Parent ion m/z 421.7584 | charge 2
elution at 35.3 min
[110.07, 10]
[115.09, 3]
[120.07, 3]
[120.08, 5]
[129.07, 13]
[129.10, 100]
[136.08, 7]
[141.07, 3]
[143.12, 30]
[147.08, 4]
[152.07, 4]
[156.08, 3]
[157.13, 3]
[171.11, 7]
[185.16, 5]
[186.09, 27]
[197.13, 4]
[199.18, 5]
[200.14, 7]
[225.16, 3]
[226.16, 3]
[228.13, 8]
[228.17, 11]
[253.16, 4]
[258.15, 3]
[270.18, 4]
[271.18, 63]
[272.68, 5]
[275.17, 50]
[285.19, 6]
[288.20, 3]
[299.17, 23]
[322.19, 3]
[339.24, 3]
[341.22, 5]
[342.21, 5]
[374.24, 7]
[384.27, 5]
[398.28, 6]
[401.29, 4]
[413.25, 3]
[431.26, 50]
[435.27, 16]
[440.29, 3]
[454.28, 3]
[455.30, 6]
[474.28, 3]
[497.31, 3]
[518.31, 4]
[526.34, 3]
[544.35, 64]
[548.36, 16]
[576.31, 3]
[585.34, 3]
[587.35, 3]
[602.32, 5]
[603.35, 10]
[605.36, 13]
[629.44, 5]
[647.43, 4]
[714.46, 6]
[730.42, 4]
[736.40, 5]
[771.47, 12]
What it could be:
1) AGGIIGVKGA, 99%
PTMs: none
Monoisotopic mass: 841.5022 Da
Explained intensity: 49%
Bond coverage: 8 of 9
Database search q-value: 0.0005
Source protein: Heterogeneous nuclear ribonucleoprotein K (HNRNPK, P61978)
Precursor neutral mass: 841.502 Da
Peak identities:
y2 147.08
y3 275.17
y4 374.24
y5 431.26
y6 544.35
y6 2+ 272.68
y8 714.46
y9 771.47
b2 129.07
b3 186.09
b4 299.17
y3-NH3 258.15
a4 271.18
internal-GGI 228.13
internal-GVK 285.19
internal-GGII 341.22
internal-GVKG 342.21

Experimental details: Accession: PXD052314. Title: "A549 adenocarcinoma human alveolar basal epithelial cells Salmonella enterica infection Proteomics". The study covers Escherichia coli and Homo sapiens. Recorded for this sample: strain: A549; material: cells. Enzyme: none (no digestion step). The instrument was Orbitrap Exploris 480, and the fragmentation method was HCD.